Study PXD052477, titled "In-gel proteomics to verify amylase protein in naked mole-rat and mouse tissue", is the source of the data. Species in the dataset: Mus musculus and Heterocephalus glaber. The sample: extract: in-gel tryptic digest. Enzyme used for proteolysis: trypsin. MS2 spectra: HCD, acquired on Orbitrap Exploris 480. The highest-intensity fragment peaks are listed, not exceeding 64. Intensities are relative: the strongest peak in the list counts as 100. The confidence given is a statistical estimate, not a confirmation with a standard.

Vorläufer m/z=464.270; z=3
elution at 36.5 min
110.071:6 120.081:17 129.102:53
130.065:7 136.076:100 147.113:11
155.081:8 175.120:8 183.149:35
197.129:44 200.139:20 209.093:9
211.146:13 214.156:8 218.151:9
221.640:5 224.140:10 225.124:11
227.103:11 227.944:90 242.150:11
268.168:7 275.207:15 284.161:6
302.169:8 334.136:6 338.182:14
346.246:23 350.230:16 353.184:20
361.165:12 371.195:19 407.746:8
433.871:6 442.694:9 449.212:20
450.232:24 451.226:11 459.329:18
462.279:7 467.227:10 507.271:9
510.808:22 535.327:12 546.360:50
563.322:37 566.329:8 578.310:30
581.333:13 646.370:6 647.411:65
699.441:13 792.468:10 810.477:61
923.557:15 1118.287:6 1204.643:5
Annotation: 147.113: y1 +K, 275.207: y2 +K, 346.246: y3 +A, 459.329: y4 +L, 546.360: y5 +S, 647.411: y6 +T, 810.477: y7 +Y, 923.557: y8 +I, 462.279: y8 2+, 510.808: y9 2+ +P, 242.150: b2 +QL, 371.195: b3 +E, 581.333: b5 +PI, 129.102: y1-H2O, 792.468: y7-H2O, 566.329: y10-H2O 2+, 224.140: b2-H2O, 225.124: b2-NH3, 353.184: b3-H2O, 450.232: b4-H2O, 451.226: b4-NH3, 563.322: b5-H2O, 214.156: a2, 183.149: internal-PI-CO, 200.139: internal-AK, 209.093: internal-EP-H2O, 211.146: internal-PI, 227.103: internal-EP, 284.161: internal-TSL-H2O, 302.169: internal-TSL, 136.076: Y immonium
Suggested sequence: QLEPIYTSLAKK
Posterior probability: 0.99
Modifications: none
Share of listed intensity explained: 65%
Cleavages seen: 10 of 11
Species: Heterocephalus glaber